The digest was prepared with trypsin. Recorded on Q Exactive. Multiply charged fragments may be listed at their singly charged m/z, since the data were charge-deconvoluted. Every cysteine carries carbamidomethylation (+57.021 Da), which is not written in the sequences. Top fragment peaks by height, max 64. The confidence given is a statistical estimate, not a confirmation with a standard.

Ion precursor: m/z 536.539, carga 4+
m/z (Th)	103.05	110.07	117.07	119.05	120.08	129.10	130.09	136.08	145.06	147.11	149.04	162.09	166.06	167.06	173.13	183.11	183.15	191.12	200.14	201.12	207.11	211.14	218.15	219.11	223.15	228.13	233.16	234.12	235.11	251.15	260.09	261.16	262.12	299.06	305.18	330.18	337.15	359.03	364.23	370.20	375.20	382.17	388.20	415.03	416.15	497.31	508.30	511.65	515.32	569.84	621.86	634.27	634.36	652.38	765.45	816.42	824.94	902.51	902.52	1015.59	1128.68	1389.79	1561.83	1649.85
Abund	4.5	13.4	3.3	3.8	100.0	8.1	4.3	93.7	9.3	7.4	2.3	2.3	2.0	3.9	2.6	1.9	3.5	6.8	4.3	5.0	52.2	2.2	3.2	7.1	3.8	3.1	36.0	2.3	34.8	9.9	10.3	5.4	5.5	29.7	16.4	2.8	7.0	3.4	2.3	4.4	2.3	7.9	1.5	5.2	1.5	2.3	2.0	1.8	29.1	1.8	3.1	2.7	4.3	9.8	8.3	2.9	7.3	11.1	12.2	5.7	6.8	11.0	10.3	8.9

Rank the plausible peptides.
YAFISGDFNLIHLHPLSAK
Confidence in the match: 0.99

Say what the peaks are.
imm H 110.07
internal-SG-CO 117.07
imm F 120.08
y1-H2O 129.10
y1-NH3 130.09
imm Y 136.08
internal-SG 145.06
y1 147.11
internal-PL-CO 183.15
internal-AF-CO 191.12
y2-H2O 200.14
y2-NH3 201.12
a2 207.11
internal-PL 211.14
y2 218.15
internal-AF 219.11
internal-IH-CO 223.15
internal-NL 228.13
internal-FI-CO 233.16
internal-FN-CO 234.12
b2 235.11
internal-IH 251.15
internal-SGD 260.09
internal-FI 261.16
internal-FN 262.12
y3 305.18
internal-LIH 364.23
internal-FNL 375.20
b3 382.17
y5-H2O 497.31
y9++ 508.30
y5 515.32
y11++ 621.86
y6-H2O 634.36
y6 652.38
y7 765.45
y15-NH3++ 816.42
y15++ 824.94
y8 902.52
y9 1015.59
y10 1128.68
y12 1389.79
y14 1561.83

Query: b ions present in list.
b2 and b3.

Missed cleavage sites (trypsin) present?
Zero.